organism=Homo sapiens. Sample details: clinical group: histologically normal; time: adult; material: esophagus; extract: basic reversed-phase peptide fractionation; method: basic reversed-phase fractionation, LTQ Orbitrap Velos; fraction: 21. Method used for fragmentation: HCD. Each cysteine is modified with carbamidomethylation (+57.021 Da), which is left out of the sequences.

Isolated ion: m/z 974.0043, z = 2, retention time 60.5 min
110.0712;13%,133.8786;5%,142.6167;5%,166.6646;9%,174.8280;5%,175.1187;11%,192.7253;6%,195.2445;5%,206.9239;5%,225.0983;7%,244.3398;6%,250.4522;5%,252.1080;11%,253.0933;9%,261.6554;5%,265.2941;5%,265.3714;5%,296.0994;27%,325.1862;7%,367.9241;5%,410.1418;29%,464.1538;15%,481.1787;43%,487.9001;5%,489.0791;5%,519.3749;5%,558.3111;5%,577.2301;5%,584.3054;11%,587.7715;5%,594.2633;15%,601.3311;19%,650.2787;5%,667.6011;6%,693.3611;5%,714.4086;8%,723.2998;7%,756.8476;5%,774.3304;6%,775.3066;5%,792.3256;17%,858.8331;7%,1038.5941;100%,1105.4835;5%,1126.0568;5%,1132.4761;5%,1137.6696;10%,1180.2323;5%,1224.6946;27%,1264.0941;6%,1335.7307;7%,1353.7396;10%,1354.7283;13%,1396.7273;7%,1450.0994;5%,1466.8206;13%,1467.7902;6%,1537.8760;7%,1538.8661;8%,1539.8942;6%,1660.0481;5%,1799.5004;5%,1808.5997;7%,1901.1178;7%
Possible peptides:
1. (carb)-DHNALESVPLNLPESLR (prob. 99%)
Modified residues: carbamylation on the N-terminus | Elemental formula: C83H135N25O29 | Calculated monoisotopic mass: 1945.9858 Da | Precursor error: +4.3 ppm | Intensity explained: 61% | Backbone bonds with an ion: 10 of 16 | Taxon: Homo sapiens | Residues the ladder does not order: D1-H2, P9-N11, P13-L16
Marked peaks: 175.1187 y(1) +R; 601.3311 y(5); 714.4086 y(6) +L; 1038.5941 y(9) +PLN; 1137.6696 y(10) +V; 1224.6946 y(11) +S; 1353.7396 y(12) +E; 1466.8206 y(13) +L; 296.0994 b(2) +(carb)-DH; 410.1418 b(3) +N; 481.1787 b(4) +A; 594.2633 b(5) +L; 723.2998 b(6) +E; 584.3054 y(5)-NH3; 1335.7307 y(12)-H2O; 464.1538 b(4)-NH3; 792.3256 b(7)-H2O; 252.1080 int HN; 325.1862 int PLN; 110.0712 imm. H